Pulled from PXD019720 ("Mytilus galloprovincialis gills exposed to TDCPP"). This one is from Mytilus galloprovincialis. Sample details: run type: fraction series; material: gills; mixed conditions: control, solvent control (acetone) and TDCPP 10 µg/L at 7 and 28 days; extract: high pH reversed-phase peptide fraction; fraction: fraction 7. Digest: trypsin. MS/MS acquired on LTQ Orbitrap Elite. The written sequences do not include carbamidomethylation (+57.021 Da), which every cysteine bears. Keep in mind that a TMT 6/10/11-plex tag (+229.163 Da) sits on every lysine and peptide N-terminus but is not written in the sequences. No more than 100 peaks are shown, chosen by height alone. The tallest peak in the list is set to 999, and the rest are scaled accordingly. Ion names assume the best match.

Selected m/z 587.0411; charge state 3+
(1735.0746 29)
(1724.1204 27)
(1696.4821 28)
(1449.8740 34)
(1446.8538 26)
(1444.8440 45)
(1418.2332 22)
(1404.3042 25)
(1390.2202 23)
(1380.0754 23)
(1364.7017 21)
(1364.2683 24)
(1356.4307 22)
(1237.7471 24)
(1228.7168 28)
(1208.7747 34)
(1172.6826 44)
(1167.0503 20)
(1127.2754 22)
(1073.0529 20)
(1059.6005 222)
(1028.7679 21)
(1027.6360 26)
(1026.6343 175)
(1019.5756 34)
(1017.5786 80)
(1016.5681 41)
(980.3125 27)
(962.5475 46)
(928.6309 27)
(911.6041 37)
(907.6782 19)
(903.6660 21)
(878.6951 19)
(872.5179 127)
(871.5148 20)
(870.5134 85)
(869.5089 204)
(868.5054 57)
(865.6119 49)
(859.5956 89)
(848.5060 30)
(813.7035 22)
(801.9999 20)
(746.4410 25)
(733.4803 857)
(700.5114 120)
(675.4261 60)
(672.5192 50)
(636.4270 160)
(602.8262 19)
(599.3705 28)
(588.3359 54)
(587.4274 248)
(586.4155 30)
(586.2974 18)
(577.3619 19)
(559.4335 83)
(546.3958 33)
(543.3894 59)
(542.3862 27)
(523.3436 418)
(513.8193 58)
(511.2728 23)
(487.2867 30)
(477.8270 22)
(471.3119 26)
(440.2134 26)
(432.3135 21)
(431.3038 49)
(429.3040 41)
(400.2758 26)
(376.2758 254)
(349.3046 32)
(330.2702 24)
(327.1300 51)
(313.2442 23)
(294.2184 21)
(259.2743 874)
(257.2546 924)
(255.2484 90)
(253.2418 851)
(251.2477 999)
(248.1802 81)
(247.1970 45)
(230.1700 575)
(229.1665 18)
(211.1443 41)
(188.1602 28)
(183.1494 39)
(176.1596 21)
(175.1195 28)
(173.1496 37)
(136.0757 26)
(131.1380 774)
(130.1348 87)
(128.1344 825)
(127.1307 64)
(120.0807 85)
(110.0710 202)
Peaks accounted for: immonium F 120.0807; reporter 127.1307; reporter 128.1344; reporter 130.1348; reporter 131.1380; cleaved tag 230.1700; b1++ 294.2184; int. PND 327.1300; y1 376.2758; int. LPND 440.2134; b5++ 513.8193; y2 523.3436; a1 559.4335; y3 636.4270; a2 672.5192; b2 700.5114; y4 733.4803; y5 848.5060; b4 911.6041; y6 962.5475; b5 1026.6343; b5 iso1 1027.6360; y7 1059.6005; y8 1172.6826
Leading candidate: KLPNDPLFK
Estimated confidence: very strong
Chemical formula: C75[13C]12H142N15[15N]3O19; Calculated monoisotopic mass: 1758.1012 Da; Mass error: +0.1 ppm; Share of listed intensity explained: 43%; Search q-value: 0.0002; Taxon: Mytilus galloprovincialis; Order not shown by the fragments: none